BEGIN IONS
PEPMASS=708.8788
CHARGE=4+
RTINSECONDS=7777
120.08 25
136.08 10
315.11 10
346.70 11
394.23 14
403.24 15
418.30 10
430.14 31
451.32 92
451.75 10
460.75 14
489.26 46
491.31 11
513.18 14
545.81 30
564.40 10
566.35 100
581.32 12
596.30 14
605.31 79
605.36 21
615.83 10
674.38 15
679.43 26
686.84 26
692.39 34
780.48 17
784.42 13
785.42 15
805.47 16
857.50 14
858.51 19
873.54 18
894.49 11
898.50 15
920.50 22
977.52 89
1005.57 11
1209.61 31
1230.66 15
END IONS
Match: [TMTpro]-SVNSLDGLASVLYPGC[Carbamidomethyl]DTLDK[TMTpro]
Match probability: 0.99
PTMs: a TMTpro tag on the N-terminus, carbamidomethylation on C16 and a TMTpro tag on K21; Chemical formula: C111[13C]14H204N26[15N]4O41S; Precursor mass error: -0.4 ppm; Backbone bonds with an ion: 12 of 20; Observed mass: 2831.486 Da
Fragment matches: 136.08 Imm-Y, 315.11 int. PGC[Carbamidomethyl], 430.14 int. PGC[Carbamidomethyl]D, 451.32 y1, 491.31 b2, 566.35 y2, 596.30 y8-H2O++, 605.31 y8++, 605.36 b3, 674.38 b4-H2O, 679.43 y3, 686.84 y9++, 692.39 b4, 780.48 y4, 805.47 b5, 920.50 b6, 977.52 b7, 1209.61 y8, 1230.66 b10-H2O

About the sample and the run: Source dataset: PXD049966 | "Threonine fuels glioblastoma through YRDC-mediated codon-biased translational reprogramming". Sample origin: Homo sapiens. The study asks how threonine and the tRNA t6A-modifying enzyme YRDC support elevated translation in glioblastoma stem cells. Proteomes of patient-derived glioblastoma stem cells grown in control or threonine-altered medium were compared using multiplexed TMTpro labelling. Sample conditions: strain: GSC456; material: glioblastoma stem cells; health: glioblastoma; fraction: 04. Proteolysis: trypsin. Which instrument and fragmentation? Orbitrap Fusion Lumos and HCD.